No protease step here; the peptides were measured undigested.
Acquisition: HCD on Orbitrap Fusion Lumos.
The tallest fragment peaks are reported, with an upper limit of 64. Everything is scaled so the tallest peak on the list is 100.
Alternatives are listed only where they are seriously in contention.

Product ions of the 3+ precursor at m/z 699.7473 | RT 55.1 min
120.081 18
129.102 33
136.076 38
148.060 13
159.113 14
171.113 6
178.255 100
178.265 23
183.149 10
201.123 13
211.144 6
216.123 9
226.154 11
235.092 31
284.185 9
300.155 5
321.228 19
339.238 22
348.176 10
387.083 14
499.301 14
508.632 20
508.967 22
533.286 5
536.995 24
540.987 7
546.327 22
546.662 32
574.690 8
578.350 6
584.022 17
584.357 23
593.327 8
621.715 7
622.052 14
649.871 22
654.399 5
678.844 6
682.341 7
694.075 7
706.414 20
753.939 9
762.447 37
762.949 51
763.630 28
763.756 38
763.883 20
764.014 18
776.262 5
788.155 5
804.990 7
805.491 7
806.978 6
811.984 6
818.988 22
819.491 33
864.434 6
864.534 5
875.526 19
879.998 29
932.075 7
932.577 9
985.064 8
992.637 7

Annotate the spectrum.
148.060 → y1
235.092 → y2
348.176 → y3
879.998 → y16++
985.064 → y18++
226.154 → b2
339.238 → b3
864.534 → b8
992.637 → b9
762.447 → b14++
818.988 → b15++
875.526 → b16++
932.075 → b17++
321.228 → b3-H2O
753.939 → b14-NH3++
694.075 → precursor-NH3+++
654.399 → PPLAFK internal
120.081 → imm(F)
762.949 → b14++ isotope
819.491 → b15++ isotope
932.577 → b17++ isotope

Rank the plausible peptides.
KPLPPLAFKHTVGHIILSE, secure, 99%

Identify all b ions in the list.
b2, b3, b8, b9, b14, b15, b16 and b17.

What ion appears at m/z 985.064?
The ion at m/z 985.064 is y18++, corresponding to the last 18 residues (PLPPLAFKHTVGHIILSE), charge 2+.

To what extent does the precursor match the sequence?
Since the calculated m/z is 699.7455, the error works out to +2.6 ppm.

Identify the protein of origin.
Tyrosine-protein kinase Mer (MERTK, Q12866), residues 89 to 107.